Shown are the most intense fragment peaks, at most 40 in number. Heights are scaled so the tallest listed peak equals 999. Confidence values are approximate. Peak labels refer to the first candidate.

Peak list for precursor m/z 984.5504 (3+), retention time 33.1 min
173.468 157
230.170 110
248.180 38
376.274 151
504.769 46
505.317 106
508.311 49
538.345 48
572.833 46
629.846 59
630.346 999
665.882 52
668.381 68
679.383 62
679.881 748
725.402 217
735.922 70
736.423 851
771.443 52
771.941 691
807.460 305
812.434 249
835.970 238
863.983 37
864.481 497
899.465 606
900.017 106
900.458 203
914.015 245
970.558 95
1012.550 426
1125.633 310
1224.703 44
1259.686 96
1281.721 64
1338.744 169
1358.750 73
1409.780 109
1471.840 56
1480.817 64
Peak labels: 376.274 y1 +K[TMT6plex]; 505.317 y2 +E; 668.381 y3 +Y; 725.402 y4 +G; 812.434 y5 +S; 899.465 y6 +S; 1012.550 y7 +I; 1125.633 y8 +I; 1224.703 y9 +V; 1281.721 y10 +G; 1338.744 y11 +G; 1409.780 y12 +A; 1480.817 y13 +A; 508.311 b5 2+; 572.833 b6 2+ +E; 1259.686 b7 +D; 630.346 b7 2+; 1358.750 b8 +V; 679.881 b8 2+; 1471.840 b9 +L; 736.423 b9 2+; 771.941 b10 2+ +A; 807.460 b11 2+ +A; 835.970 b12 2+ +G; 864.481 b13 2+ +G; 914.015 b14 2+ +V; 970.558 b15 2+ +I; 230.170 whole tag
Proposed peptide: [TMT6plex]-K[TMT6plex]GELEEDVLAAGGVIISSGYEK[TMT6plex] - secure
Mods: a TMT 6/10/11-plex tag on the N-terminus, a TMT 6/10/11-plex tag on K1 and a TMT 6/10/11-plex tag on K22
Formula: C123[13C]12H222N27[15N]3O42
Precursor error: -6.0 ppm
Share of listed intensity explained: 89%
Bond coverage: 17 of 21
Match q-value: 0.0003
Taxon: Chaetomium thermophilum

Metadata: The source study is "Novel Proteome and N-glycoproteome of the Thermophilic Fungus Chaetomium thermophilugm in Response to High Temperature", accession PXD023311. The specimen is from Thermochaetoides thermophila. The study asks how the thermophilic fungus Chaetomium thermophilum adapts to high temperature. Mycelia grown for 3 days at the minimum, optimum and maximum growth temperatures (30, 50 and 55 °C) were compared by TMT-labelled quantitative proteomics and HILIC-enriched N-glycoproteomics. The proteins were cleaved with trypsin. Run on Q Exactive Plus, fragmented with HCD.